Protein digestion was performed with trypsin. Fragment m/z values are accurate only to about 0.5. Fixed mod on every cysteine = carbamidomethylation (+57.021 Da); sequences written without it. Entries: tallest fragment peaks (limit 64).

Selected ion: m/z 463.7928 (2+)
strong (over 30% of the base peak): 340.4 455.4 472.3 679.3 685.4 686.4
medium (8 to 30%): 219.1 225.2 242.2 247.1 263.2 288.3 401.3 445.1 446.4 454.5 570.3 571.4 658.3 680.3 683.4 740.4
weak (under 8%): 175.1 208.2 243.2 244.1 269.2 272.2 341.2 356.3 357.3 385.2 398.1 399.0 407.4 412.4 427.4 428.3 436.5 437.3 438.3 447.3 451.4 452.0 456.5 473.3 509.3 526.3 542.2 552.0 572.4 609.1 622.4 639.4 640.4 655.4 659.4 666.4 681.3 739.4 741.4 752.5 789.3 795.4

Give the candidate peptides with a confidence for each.
LQNVAIIR [99%]

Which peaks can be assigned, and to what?
685.4 = y6 | 472.3 = y4 | 686.4 = y6+i | 242.2 = b2 | 571.4 = y5 | 401.3 = y3 | 225.2 = b2-NH3 | 288.3 = y2 | 473.3 = y4+i | 356.3 = b3 | 639.4 = b6 | 175.1 = y1 | 572.4 = y5+i | 622.4 = b6-NH3 | 526.3 = b5 | 640.4 = b6+i | 509.3 = b5-NH3 | 752.5 = b7

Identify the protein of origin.
Transketolase-like pyrimidine-binding domain-containing protein (A0A8W8IA51), residues 823 to 830 (other genes whose proteins hold it: 1).